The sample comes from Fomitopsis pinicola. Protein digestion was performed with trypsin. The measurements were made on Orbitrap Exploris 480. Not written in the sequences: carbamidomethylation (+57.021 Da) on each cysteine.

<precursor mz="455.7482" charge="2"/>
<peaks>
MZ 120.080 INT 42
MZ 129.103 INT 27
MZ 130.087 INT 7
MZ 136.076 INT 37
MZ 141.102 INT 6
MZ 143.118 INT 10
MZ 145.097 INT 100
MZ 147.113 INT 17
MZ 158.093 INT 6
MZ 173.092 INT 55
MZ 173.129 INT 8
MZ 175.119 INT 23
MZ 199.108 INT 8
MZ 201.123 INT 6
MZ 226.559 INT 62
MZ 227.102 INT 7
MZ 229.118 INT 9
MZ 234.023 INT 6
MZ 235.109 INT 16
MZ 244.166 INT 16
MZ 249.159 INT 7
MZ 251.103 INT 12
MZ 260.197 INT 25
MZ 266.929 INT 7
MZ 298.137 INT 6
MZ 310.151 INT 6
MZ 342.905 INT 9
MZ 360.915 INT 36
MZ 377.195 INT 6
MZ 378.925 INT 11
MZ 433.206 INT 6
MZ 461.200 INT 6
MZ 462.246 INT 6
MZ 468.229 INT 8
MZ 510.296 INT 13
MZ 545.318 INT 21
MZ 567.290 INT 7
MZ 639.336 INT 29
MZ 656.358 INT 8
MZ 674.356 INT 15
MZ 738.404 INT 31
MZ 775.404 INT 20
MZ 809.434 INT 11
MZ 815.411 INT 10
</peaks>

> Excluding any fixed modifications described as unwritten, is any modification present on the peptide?
Nope.

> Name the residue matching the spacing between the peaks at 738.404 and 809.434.
The gap comes to 71.030. The residue that fits is alanine (A), residue mass 71.037.

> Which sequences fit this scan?
TAVESYLK (prob. 99%)

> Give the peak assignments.
147.113 [y1], 260.197 [y2], 510.296 [y4], 639.336 [y5], 738.404 [y6], 809.434 [y7], 173.092 [b2], 129.103 [y1-H2O], 130.087 [y1-NH3], 145.097 [a2], 244.166 [a3], 201.123 [internal-VE-CO], 229.118 [internal-VE], 251.103 [internal-SY], 136.076 [immonium Y]